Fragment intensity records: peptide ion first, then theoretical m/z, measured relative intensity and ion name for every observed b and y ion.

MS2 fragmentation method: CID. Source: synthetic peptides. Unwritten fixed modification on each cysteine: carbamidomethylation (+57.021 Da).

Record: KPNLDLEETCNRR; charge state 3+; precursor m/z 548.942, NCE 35
	758.862;100 = y12++
	710.336;18 = y11++
	418.196;12 = y6++
	353.674;11 = y5++
	596.772;9 = y9++
	520.767;8 = b9++
	653.314;7 = y10++
	568.309;4 = b5
	175.119;3 = y1
	939.478;3 = b8
	681.393;3 = b6
	453.282;3 = b4
	810.436;3 = b7
	226.155;2 = b2
	735.854;2 = b12++
	470.243;2 = b8++
	341.200;2 = b6++
	706.341;2 = y5
	445.263;2 = y3
	303.150;2 = y4++
	605.294;1 = y4
	835.384;1 = y6
	331.220;1 = y2
	340.198;1 = b3
	405.721;1 = b7++
	227.145;1 = b4++
	170.603;1 = b3++
	223.135;1 = y3++
	166.114;1 = y2++
	657.803;1 = b11++
	1040.526;1 = b9

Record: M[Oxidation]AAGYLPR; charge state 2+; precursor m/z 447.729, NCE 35
	605.341;100 = y5
	676.378;71 = y6
	219.080;46 = b2
	385.256;32 = y3
	272.172;28 = y2
	290.117;28 = b3
	548.319;17 = y4
	510.202;14 = b5
	623.286;13 = b6
	347.138;6 = b4
	747.415;6 = y7
	175.119;3 = y1
	338.692;1 = y6++
	374.211;1 = y7++
	720.339;1 = b7
	274.663;1 = y4++
	303.174;1 = y5++

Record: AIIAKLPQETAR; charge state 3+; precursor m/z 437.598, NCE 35
	563.833;100 = y10++
	507.291;9 = y9++
	185.128;8 = b2
	471.772;2 = y8++
	298.213;2 = b3
	369.250;1 = b4
	351.182;1 = y6++
	476.246;1 = y4
	407.725;1 = y7++
	418.274;1 = b8++
	610.429;1 = b6
	701.358;1 = y6
	482.795;1 = b9++
	347.204;1 = y3
	814.442;1 = y7
	620.375;1 = y11++
	354.244;1 = b7++
	533.319;1 = b10++
	497.345;1 = b5
	175.119;1 = y1
	604.305;1 = y5
	246.156;1 = y2
	835.540;1 = b8
	942.537;1 = y8
	302.656;1 = y5++
	707.481;1 = b7
	238.627;1 = y4++

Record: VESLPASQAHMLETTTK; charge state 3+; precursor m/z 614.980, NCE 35
	807.911;100 = y15++
	707.853;72 = y13++
	229.118;9 = b2
	872.433;6 = y16++
	764.395;6 = y14++
	429.234;3 = b4
	316.150;3 = b3
	412.215;2 = y7++
	597.324;2 = b6
	659.327;1 = y12++
	623.808;1 = y11++
	576.279;1 = b11++
	450.256;1 = y4
	580.292;1 = y10++
	579.298;1 = y5
	480.745;1 = y8++
	692.383;1 = y6
	823.423;1 = y7
	516.263;1 = y9++
	526.287;1 = b5
	960.482;1 = y8
	510.759;1 = b10++
	697.343;1 = b13++
	812.415;1 = b8
	1246.610;1 = y11
	346.695;1 = y6++
	684.356;1 = b7
	883.452;1 = b9
	632.821;1 = b12++
	747.867;1 = b14++
	1031.519;1 = y9
	349.208;1 = y3
	1159.578;1 = y10

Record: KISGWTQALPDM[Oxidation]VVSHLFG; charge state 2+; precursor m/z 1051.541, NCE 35
	985.547;100 = b9
	1117.535;90 = y10
	1014.025;64 = b18++
	940.490;47 = b17++
	1230.619;21 = y11
	1197.626;20 = b11
	905.455;20 = y8
	872.462;20 = b8
	1542.798;19 = b14
	883.948;18 = b16++
	1301.656;15 = y12
	560.283;11 = y5
	1530.762;11 = y14
	801.425;10 = b7
	1629.830;10 = b15
	987.493;9 = y18++
	1443.730;7 = b13
	572.319;6 = b5
	659.351;6 = y6
	673.367;5 = b6
	1429.714;5 = y13
	473.251;4 = y4
	887.435;3 = y16++
	758.420;3 = y7
	1344.662;3 = b12
	1773.863;3 = y16
	815.419;3 = b15++
	722.369;2 = b13++
	1082.599;2 = b10
	858.924;2 = y15++
	599.317;2 = b11++
	1860.895;2 = y17
	1716.841;2 = y15
	715.361;2 = y13++
	559.271;1 = y10++
	672.834;1 = b12++
	651.332;1 = y12++
	930.951;1 = y17++
	386.240;1 = b4
	493.277;1 = b9++
	1973.979;1 = y18
	336.192;1 = y3
	329.218;1 = b3
	1766.889;1 = b16
	541.803;1 = b10++

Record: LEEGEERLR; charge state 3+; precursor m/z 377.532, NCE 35
	444.730;100 = y7++
	509.252;42 = y8++
	243.134;22 = b2
	287.177;15 = y4++
	222.656;1 = y3++
	558.241;1 = b5
	288.203;1 = y2
	175.119;1 = y1
	351.698;1 = y5++
	380.209;1 = y6++
	429.198;1 = b4
	444.304;1 = y3
	372.177;1 = b3
	478.738;1 = b8++
	573.347;1 = y4
	422.196;1 = b7++
	843.384;1 = b7
	759.411;1 = y6
	687.283;1 = b6
	702.389;1 = y5
	888.453;1 = y7

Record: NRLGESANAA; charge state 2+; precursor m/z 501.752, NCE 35
	457.228;100 = b9++
	421.709;14 = b8++
	570.299;11 = b5
	842.411;10 = b8
	728.369;10 = b7
	732.352;7 = y8
	433.204;6 = y5
	271.151;5 = b2
	657.331;4 = b6
	384.235;3 = b3
	161.092;3 = y2
	275.135;3 = y3
	441.257;2 = b4
	619.268;2 = y7
	562.247;2 = y6
	329.169;1 = b6++
	346.172;1 = y4
	913.449;1 = b9
	444.730;1 = y9++
	364.688;1 = b7++
	888.453;1 = y9

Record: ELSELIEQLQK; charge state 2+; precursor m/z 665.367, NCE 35
	645.357;100 = y5
	758.441;71 = y6
	516.314;30 = y4
	871.525;30 = y7
	1087.599;25 = y9
	1183.620;23 = b10
	572.293;19 = b5
	685.377;17 = b6
	1055.562;15 = b9
	814.419;13 = b7
	388.255;12 = y3
	544.303;12 = y9++
	330.166;11 = b3
	942.478;9 = b8
	275.171;8 = y2
	1000.567;8 = y8
	459.209;6 = b4
	243.134;5 = b2
	500.787;2 = y8++
	600.845;1 = y10++
	436.266;1 = y7++
	1200.683;1 = y10

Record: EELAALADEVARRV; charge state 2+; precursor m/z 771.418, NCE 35
	729.437;100 = y6
	712.878;76 = b13++
	642.375;73 = y12++
	706.896;41 = y13++
	813.399;24 = b8
	698.372;15 = b7
	600.394;14 = y5
	627.335;12 = b6
	514.251;11 = b5
	550.315;9 = y10++
	585.833;8 = y11++
	1268.648;8 = b12
	372.177;7 = b3
	501.326;6 = y4
	259.092;5 = b2
	443.214;5 = b4
	915.501;4 = y8
	844.464;3 = y7
	1028.585;3 = y9
	274.187;3 = y2
	1099.622;3 = y10
	942.441;2 = b9
	422.735;2 = y7++
	458.254;2 = y8++
	1170.659;1 = y11
	1041.510;1 = b10
	634.828;1 = b12++
	430.288;1 = y3
	1112.547;1 = b11
	1283.743;1 = y12

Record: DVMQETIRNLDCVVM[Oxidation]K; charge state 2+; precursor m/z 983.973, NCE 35
	1315.631;100 = b11
	652.316;50 = y5
	1673.799;41 = b14
	926.460;34 = y15++
	1574.730;19 = b13
	738.334;18 = b12++
	1200.604;16 = b10
	973.477;11 = b8
	1475.662;10 = b12
	767.343;10 = y6
	837.403;9 = b14++
	1087.520;8 = b9
	876.926;8 = y14++
	393.217;7 = y3
	682.855;6 = y11++
	1150.571;5 = y9
	544.264;5 = b9++
	910.921;5 = b15++
	658.319;5 = b11++
	487.242;5 = b8++
	811.405;5 = y13++
	880.427;5 = y7
	1364.703;5 = y11
	294.148;5 = y2
	817.376;4 = b7
	1820.834;4 = b15
	787.869;4 = b13++
	704.292;4 = b6
	1493.745;4 = y12
	747.376;3 = y12++
	603.244;3 = b5
	492.285;2 = y4
	994.470;2 = y8
	474.202;2 = b4
	600.806;2 = b10++
	1263.655;2 = y10
	346.143;1 = b3
	1621.804;1 = y13
	632.331;1 = y10++
	1851.913;1 = y15

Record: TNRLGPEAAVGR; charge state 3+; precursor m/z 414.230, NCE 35
	402.246;100 = y4
	331.209;65 = y3
	473.283;64 = y5
	455.741;52 = b9++
	350.193;42 = y7++
	384.704;37 = b7++
	513.296;32 = y10++
	232.140;28 = y2
	542.305;27 = b5
	570.318;18 = y11++
	485.283;16 = b4
	378.704;13 = y8++
	505.275;12 = b10++
	372.199;10 = b3
	602.326;10 = y6
	768.400;8 = b7
	320.182;7 = b6++
	237.145;7 = y5++
	435.246;6 = y9++
	420.222;6 = b8++
	216.098;5 = b2
	201.627;4 = y4++
	699.378;4 = y7
	271.656;4 = b5++
	839.437;3 = b8
	175.119;3 = y1
	910.474;2 = b9
	243.145;2 = b4++
	533.786;1 = b11++
	756.400;1 = y8
	166.108;1 = y3++
	639.357;1 = b6
	186.603;1 = b3++
	301.666;1 = y6++
	869.484;1 = y9